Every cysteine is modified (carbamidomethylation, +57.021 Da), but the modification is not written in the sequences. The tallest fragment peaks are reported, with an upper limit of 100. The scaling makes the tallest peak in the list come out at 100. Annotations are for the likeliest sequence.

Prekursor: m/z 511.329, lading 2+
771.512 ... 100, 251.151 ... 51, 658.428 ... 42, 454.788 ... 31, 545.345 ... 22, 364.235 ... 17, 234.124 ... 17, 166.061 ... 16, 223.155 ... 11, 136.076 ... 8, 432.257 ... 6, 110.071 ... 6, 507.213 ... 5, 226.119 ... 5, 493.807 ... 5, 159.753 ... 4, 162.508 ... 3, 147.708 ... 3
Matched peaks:
- 432.257: y4
- 545.345: y5
- 658.428: y6
- 771.512: y7
- 454.788: y8^2
- 251.151: b2
- 364.235: b3
- 223.155: a2
- 110.071: imm(H)
Top candidate: LHLILLGSR
Estimated confidence: secure, 99%
Competing matches: none
Mods: none; Elemental formula: C47H84N14O11; Monoisotopic mass: 1020.6444 Da; Intensity explained: 81%; Bond coverage: 5 of 8; Source protein: NAD-specific glutamate dehydrogenase (gdhB, A0A0D8FYP6); Protein positions: 548-556; Taxon: Ferrimicrobium acidiphilum; Observed mass: 1020.643 Da

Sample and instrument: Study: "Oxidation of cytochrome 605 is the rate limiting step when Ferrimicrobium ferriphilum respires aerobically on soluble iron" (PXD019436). The sample was prepared from Ferrimicrobium acidiphilum DSM 19497. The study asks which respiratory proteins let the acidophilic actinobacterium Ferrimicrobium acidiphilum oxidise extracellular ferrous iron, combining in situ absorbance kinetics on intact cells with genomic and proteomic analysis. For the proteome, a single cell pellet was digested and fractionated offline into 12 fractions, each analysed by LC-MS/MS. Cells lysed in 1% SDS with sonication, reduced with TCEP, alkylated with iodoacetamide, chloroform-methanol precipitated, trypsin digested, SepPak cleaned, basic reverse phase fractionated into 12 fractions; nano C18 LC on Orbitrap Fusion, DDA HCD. Experimental condition: strain: DSM 19497; material: cells. The enzyme used for digestion was trypsin. These are HCD spectra acquired on Orbitrap Fusion.